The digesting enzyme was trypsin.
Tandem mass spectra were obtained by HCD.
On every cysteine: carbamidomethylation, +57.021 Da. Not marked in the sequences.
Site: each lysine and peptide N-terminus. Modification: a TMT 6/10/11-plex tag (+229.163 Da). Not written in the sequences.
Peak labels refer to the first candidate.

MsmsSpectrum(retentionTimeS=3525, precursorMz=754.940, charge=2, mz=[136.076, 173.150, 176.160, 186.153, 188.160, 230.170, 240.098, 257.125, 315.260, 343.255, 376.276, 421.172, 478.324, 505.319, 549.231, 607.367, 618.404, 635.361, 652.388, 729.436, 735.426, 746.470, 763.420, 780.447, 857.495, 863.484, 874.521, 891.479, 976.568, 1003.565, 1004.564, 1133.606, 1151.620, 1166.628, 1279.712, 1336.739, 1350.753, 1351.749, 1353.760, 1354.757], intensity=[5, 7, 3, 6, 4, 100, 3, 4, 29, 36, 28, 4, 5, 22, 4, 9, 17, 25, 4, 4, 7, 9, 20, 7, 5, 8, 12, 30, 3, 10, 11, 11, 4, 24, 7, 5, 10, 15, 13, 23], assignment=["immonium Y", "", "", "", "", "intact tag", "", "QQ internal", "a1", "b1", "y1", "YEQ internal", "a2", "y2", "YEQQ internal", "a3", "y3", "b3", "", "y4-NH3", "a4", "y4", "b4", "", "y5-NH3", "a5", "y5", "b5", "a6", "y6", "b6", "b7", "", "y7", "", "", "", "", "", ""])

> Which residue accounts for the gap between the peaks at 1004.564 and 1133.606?
Peak-to-peak difference 129.042; matches glutamate (E), residue mass 129.043.

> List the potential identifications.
{"IYEQQIEK": "99%"}

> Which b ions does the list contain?
b1, b3, b4, b5, b6 and b7.

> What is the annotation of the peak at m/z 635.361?
Identity of m/z 635.361: b3 - the first 3 residues (IYE), charge 1+.